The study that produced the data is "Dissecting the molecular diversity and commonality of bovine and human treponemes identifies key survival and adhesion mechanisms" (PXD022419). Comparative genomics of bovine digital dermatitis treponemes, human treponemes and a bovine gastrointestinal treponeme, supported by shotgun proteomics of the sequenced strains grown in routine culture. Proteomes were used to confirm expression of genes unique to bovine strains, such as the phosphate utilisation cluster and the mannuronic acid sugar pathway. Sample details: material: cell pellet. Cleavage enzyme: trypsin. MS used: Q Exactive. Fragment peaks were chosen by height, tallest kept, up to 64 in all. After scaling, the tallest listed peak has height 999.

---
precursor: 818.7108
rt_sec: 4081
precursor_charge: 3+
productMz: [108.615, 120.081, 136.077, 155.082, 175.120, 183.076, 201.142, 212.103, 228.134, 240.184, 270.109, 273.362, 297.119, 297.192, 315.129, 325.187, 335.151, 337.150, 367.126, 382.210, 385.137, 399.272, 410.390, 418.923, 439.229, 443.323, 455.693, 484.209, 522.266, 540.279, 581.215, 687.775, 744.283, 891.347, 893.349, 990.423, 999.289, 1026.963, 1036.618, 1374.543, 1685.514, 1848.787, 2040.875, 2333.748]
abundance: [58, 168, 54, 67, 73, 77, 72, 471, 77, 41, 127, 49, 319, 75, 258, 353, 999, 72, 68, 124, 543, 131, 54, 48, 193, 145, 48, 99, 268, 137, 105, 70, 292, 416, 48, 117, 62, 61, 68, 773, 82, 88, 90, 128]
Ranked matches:
* EANIPNINTIPGDDVFYMDC[+57.0215]R	highly likely
Formula: C105H160N28O36S2
Share of listed intensity explained: 74%
Backbone bonds with an ion: 8 of 20
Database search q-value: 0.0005
From protein: ArgE/DapE family peptidase (HMPREF9195_02074, A0AA87TE75)
Position in protein: 267-287
Fragment assignments: y2 at 335.15, y11 at 1374.54, int PGDD at 385.14, int PN at 212.10, y6 at 891.35, int NIP at 325.19, b3-H2O at 297.12, y5 at 744.28, b3 at 315.13, int NIPN at 439.23, imm(F) at 120.08, int PNINT at 540.28, int PGD at 270.11, y7 at 990.42, y4 at 581.22, int NI at 228.13, b2-H2O at 183.08, y1 at 175.12, y11(2+) at 687.78, int PG at 155.08, imm(Y) at 136.08